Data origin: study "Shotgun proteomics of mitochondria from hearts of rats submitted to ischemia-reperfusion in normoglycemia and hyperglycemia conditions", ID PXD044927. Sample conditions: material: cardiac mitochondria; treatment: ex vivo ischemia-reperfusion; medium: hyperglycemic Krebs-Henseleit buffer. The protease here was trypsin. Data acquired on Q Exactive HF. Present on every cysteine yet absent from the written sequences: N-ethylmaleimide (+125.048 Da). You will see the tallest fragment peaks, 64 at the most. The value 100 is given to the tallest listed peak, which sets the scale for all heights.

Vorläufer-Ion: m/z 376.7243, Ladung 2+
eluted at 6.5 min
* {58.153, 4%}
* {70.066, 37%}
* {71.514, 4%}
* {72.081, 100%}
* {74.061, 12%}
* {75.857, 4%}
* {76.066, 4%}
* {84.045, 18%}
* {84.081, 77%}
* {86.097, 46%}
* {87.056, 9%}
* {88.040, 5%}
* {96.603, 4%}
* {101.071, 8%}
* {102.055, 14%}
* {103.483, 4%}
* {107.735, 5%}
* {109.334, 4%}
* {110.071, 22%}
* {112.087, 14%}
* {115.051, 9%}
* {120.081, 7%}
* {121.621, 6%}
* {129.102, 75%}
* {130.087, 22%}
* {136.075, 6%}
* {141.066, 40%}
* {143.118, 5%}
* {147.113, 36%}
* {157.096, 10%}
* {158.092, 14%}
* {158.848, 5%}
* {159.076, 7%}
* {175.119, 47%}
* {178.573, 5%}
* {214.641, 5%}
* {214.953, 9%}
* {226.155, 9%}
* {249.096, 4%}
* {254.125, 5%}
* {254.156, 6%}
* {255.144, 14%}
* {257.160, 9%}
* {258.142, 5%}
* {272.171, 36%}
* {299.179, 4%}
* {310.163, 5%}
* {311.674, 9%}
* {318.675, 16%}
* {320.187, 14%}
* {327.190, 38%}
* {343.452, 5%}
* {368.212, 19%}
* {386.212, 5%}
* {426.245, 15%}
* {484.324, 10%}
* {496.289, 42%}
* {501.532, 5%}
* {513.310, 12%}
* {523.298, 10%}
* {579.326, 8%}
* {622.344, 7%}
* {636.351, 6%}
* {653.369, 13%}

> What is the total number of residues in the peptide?
It contains 7 residues.

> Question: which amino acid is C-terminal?
R, arginine.

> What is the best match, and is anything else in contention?
KPTPGPR
Conf.: very likely, 90%

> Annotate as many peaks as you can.
imm. K-NH3 84.081, y1 175.119, imm. P 70.066, y2 272.171, precursor-NH3²⁺ 368.212, y4 426.245, y1-NH3 158.092, y2-NH3 255.144, imm. R-NH3 112.087, imm. T 74.061, b2 226.155

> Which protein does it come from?
Mannosyltransferase (Pigz, A0ABK0LDH0), residues 173 to 179.

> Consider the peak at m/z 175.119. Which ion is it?
m/z 175.119 is due to y1, that is, the last residue (R), charge 1+.

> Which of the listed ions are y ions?
y1, y2 and y4.